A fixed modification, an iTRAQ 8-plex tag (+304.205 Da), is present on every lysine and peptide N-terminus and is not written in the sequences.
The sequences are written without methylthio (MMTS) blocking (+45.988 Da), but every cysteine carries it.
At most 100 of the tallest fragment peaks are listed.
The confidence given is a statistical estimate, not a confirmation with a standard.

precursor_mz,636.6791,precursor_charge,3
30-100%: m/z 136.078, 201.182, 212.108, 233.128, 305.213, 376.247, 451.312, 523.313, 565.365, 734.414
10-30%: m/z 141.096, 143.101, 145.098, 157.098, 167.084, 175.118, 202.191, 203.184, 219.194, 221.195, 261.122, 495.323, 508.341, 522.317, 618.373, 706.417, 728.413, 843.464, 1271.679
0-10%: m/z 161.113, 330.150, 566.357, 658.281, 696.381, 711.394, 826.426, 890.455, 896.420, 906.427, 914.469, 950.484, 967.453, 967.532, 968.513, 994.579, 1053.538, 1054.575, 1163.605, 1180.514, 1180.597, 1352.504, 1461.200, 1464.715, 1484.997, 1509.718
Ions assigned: y1 +K at 451.312, y2 +N at 565.365, y3 +Y at 728.413, y4 +D at 843.464, b1 +A at 376.247, b2 +F at 523.313, b4 +PN at 734.414, b8 at 1180.597, y3-NH3 at 711.394, y4-NH3 at 826.426, a2 at 495.323, a4 at 706.417, int PY-CO at 233.128, int PY at 261.122, int PNPYAD at 658.281, immonium Y at 136.078, intact tag at 305.213
Possible peptides:
1. AFPNPYADYNK | 90%
Modifications: only the fixed ones
Calculated mass: 1907.0039 Da
Mass error: +6.1 ppm
Share of listed intensity explained: 57%
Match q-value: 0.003
Protein match: Glutathione S-transferase LANCL1 (LANCL1, O43813)
Location: 5-15
Species: Homo sapiens
Precursor neutral mass: 1907.015 Da

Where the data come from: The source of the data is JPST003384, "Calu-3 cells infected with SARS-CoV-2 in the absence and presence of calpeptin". Material from Homo sapiens was analysed. The sample: strain: Calu-3; material: cells. Digestion: trypsin. MS instrument: TripleTOF 5600.